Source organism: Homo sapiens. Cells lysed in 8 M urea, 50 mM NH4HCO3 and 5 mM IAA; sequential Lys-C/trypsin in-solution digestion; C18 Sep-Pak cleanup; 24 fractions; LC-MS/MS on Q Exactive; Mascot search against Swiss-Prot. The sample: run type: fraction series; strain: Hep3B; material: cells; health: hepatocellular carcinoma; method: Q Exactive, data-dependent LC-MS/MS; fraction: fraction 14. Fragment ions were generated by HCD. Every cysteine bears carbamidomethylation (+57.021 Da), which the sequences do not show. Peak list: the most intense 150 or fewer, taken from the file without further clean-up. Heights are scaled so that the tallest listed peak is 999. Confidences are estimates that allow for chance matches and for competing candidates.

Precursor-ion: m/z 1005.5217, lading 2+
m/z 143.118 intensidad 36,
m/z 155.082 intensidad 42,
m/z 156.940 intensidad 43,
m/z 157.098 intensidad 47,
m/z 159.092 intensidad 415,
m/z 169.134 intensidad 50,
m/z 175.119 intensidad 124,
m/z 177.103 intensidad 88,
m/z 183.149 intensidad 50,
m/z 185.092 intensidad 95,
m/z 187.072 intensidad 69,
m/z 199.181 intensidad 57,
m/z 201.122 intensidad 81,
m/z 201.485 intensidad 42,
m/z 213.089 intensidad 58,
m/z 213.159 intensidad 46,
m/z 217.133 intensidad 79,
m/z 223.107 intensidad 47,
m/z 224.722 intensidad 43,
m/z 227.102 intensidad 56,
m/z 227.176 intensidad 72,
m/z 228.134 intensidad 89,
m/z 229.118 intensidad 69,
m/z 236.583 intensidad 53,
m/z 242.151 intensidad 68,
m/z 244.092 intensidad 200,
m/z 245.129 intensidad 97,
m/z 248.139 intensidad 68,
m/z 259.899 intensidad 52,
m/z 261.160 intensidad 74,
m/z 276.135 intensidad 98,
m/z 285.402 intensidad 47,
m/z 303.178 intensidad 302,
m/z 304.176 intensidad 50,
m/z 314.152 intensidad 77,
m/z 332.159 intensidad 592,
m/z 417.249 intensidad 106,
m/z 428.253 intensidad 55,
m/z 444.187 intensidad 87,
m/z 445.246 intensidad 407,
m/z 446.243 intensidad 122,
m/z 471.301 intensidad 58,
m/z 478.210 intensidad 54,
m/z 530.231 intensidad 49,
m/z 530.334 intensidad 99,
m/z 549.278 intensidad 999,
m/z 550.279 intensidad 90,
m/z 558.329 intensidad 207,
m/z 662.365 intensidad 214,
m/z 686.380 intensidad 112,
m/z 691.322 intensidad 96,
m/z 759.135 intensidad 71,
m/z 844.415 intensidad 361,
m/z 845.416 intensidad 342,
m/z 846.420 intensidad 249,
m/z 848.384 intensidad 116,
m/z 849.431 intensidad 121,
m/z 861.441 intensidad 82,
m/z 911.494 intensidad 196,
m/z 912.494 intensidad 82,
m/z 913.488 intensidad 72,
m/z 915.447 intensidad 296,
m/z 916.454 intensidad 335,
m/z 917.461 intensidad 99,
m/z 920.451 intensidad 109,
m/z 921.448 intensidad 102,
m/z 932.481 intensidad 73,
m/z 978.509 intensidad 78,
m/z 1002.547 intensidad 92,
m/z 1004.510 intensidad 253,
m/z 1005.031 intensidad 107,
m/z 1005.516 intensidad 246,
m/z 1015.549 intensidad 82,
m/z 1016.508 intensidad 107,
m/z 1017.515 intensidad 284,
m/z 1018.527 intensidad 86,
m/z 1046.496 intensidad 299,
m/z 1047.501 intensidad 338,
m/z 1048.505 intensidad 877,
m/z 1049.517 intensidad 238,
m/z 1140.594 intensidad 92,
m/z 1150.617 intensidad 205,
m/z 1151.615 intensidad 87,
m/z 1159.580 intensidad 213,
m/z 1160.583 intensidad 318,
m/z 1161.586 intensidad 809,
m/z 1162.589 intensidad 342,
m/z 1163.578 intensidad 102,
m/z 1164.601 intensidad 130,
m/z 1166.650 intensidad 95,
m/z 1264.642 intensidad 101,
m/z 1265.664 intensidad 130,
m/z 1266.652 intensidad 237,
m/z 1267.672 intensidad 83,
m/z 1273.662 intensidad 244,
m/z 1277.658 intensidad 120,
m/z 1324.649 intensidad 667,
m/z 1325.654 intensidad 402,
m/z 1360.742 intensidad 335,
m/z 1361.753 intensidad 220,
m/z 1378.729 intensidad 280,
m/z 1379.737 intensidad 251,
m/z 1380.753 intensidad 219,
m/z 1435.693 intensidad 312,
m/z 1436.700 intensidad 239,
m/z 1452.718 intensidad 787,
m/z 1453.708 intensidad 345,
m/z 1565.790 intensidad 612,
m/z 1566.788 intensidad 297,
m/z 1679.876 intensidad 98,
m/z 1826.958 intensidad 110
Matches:
#1 SPFLLQYIQEEIPNYR | very strong
Modifications: none
Theoretical neutral mass: 2009.0258 Da
Explained intensity: 47%
From protein: Phosphoribosyl pyrophosphate synthase-associated protein 1 (PRPSAP1, Q14558)
Organism: Homo sapiens
Labelled peaks:
y4	549.278
y8	1048.505
y9	1161.586
y11	1452.718
y10	1324.649
y12	1565.790
b3	332.159
b4	445.246
y10 iso1	1325.654
y9 iso1	1162.589
y11-NH3	1435.693
y12 iso1	1566.788
parent 2+	1005.516
y11-NH3 iso1	1436.700
y8 iso1	1049.517
y5	662.365
b5	558.329
y1	175.119
b6	686.380
y7	920.451
a4	417.249
y7 iso1	921.448
a5	530.334
int(PF)	245.129
b2	185.092
y4 iso1	550.279
int(PF-CO)	217.133
b3-H2O	314.152
int(FL)	261.160
int(LL)	227.176
int(LQ)	242.151
int(LL-CO)	199.181
a2	157.098